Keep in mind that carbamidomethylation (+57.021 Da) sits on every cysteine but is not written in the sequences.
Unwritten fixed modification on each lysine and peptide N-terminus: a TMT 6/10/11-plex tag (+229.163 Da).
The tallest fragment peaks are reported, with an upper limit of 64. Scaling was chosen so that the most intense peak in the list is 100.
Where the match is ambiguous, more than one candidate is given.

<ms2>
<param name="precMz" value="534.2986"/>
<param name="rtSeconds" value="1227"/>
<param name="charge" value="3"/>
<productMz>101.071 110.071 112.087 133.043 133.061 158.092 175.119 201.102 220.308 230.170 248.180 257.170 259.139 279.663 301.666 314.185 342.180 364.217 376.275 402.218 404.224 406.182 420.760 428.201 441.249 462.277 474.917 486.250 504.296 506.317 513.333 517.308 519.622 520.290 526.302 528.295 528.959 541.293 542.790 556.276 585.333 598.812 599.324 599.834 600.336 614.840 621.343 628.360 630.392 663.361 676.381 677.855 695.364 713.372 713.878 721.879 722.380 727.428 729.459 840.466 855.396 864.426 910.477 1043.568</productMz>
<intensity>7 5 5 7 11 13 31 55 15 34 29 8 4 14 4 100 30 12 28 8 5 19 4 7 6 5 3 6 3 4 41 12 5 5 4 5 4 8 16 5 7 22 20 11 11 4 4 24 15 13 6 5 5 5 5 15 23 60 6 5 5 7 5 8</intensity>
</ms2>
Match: GDRPGCVLIQTR, 99%
Modified residues: only the fixed ones; Elemental formula: C64[13C]4H118N21[15N]O20S; Backbone bonds with an ion: 8 of 11; From protein: Replication restart protein PriA (priA, A0ABX6ND78); Residues whose order the peaks leave open: G1-D2, P4-C6
Peaks accounted for: immonium Q = 101.071, immonium R-17 = 112.087, immonium C(cam) = 133.043, y1-17 = 158.092, y1 = 175.119, whole tag = 230.170, y2-17 = 259.139, b3^2 = 279.663, b2 = 402.218, y3 = 404.224, b6-17^2 = 428.201, b7^2 = 486.250, y4 = 517.308, precursor-18^3 = 528.295, b3-17 = 541.293, b8^2 = 542.790, y10^2 = 600.336, y5 = 630.392, b10^2 = 663.361, b5-17 = 695.364, y6 = 729.459, b6-17 = 855.396, y9 = 1043.568

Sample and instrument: Sample: Oceanidesulfovibrio marinus. Cells lysed by sonication in 8 M urea; reduced, alkylated, trypsin digested; TMT labelled, pooled; high-pH reverse-phase fractionation; nanoLC-MS/MS on Q Exactive Plus, NSI positive mode, data-dependent acquisition. The protease used was trypsin. The instrument in this experiment was Q Exactive Plus; ions were fragmented by HCD.